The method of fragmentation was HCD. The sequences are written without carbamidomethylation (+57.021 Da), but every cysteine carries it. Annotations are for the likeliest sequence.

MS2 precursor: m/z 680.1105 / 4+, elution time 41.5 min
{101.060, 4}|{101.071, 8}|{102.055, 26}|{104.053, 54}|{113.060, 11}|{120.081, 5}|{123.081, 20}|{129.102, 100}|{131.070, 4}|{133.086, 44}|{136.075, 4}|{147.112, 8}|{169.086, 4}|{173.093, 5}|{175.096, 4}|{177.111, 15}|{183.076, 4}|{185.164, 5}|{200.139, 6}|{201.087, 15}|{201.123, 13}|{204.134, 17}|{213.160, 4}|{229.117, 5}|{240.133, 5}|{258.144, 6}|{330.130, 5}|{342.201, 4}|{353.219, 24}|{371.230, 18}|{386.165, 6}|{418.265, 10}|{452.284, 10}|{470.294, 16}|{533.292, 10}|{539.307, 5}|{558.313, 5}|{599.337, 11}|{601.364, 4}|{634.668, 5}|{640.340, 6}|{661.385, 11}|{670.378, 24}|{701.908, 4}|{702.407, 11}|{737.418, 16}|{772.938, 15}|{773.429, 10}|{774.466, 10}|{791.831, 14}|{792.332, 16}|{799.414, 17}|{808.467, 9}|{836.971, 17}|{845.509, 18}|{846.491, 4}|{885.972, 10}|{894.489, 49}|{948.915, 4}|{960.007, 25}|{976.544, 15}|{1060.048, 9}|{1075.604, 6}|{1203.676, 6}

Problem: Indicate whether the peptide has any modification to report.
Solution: Yes. What should be reported: acetylation on the N-terminus.

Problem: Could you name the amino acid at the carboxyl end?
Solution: K, lysine.

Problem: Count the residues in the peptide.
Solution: Its length is 26 residues.

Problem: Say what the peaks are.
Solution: y1+ (147.112), y2+ (204.134), y4+ (418.265), y5+ (533.292), y6+ (661.385), y7+ (774.466), y8+ (845.509), y9+ (976.544), y10+ (1075.604), y11+ (1203.676), y13++ (701.908), y14++ (737.418), y15++ (772.938), y16++ (808.467), y16+++ (539.307), y17++ (836.971), y17+++ (558.313), y18++ (894.489), y19++ (960.007), y19+++ (640.340), y21++ (1060.048), b2+ (258.144), b3+ (371.230), b4+ (470.294), b5+ (599.337), b6+ (670.378), b7+ (799.414), y1-H2O+ (129.102), y4-NH3++ (201.123), y18-NH3++ (885.972), b2-H2O+ (240.133), b3-H2O+ (353.219), b3-H2O++ (177.111), b4-H2O+ (452.284), a1+ (102.055), int EA-CO (173.093), int EA-H2O (183.076), int LV-CO (185.164), int AK (200.139), int EA (201.087), int LV (213.160), int VE (229.117), int EAE (330.130), int LVE (342.201), imm Q (101.071), imm M (104.053)

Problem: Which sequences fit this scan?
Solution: [Acetyl]-SKLVEAEMDGAAAAKQVMALKDTIGK [very strong]

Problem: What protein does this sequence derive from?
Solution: Outer dense fiber protein 2 (ODF2, Q5BJF6), residues 209 to 234.

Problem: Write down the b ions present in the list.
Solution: b2, b3, b4, b5, b6 and b7.

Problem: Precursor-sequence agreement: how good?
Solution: The computed m/z is 680.1108; the error is therefore -0.4 ppm.

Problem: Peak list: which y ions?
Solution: y1, y2, y4, y5, y6, y7, y8, y9, y10, y11, y13, y14, y15, y16, y17, y18, y19 and y21.